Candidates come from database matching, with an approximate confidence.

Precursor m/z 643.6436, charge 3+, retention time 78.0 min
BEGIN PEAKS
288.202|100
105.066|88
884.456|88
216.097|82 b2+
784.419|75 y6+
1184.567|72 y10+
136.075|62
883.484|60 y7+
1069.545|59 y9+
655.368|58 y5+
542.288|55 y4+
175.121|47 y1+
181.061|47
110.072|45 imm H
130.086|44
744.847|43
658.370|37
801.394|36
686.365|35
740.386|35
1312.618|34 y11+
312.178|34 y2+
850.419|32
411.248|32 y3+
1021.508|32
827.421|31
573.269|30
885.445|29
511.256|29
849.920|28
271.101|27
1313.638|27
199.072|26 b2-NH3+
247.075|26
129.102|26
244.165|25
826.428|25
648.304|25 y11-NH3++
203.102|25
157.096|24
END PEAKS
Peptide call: SQGGSSIQDGEVELMVHR 0.99
PTMs: none; Molecular formula: C78H129N25O30S; Precursor error: +1.6 ppm; Backbone bonds with an ion: 11 of 17; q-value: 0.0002; Protein match: alpha-mannosidase (DPMN_035724, A0A9D4M9P2); Position in protein: 1101-1118

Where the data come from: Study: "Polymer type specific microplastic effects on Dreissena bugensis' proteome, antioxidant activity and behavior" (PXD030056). The sample material stems from Dreissena rostriformis bugensis. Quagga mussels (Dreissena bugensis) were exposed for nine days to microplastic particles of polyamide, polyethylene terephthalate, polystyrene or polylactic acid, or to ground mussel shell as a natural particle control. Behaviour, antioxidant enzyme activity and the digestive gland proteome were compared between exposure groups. Recorded for this sample: material: digestive gland. Digestion protease: trypsin. Tandem mass spectra were obtained on Q Exactive HF-X.